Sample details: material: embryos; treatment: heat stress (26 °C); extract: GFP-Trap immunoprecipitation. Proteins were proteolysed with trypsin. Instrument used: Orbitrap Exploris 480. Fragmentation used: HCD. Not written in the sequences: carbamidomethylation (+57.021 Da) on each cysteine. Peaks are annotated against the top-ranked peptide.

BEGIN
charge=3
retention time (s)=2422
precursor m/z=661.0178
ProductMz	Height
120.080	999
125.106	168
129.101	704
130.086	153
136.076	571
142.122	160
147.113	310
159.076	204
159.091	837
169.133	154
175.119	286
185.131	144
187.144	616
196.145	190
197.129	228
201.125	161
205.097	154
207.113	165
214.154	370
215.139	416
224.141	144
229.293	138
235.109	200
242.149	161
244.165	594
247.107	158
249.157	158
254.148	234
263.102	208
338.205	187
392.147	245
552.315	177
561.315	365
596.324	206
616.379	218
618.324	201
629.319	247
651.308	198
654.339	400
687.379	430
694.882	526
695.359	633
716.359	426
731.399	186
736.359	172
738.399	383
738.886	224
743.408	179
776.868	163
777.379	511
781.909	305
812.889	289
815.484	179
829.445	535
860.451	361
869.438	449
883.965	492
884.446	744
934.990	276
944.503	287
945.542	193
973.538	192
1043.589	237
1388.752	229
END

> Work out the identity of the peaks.
120.080 F immonium, 175.119 y1+, 187.144 a2+, 197.129 b2-H2O+, 215.139 b2+, 244.165 a3+, 254.148 b3-H2O+, 687.379 y6+, 694.882 y12++, 738.399 y13++, 781.909 y14++, 815.484 y7+, 860.451 b16++, 883.965 y16++, 944.503 y8+, 1043.589 y9+, 1388.752 y12+

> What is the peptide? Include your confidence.
LTGFSSPTFVEKPQISSR
P(correct): 99%
Alternatives: nothing close

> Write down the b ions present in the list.
b2 and b16.

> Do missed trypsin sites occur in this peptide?
None were missed.

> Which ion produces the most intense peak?
That's F immonium at m/z 120.080, in other words the immonium ion of phenylalanine.

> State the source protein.
Disorganized muscle protein 1 (dim-1, Q18066), residues 416 to 433.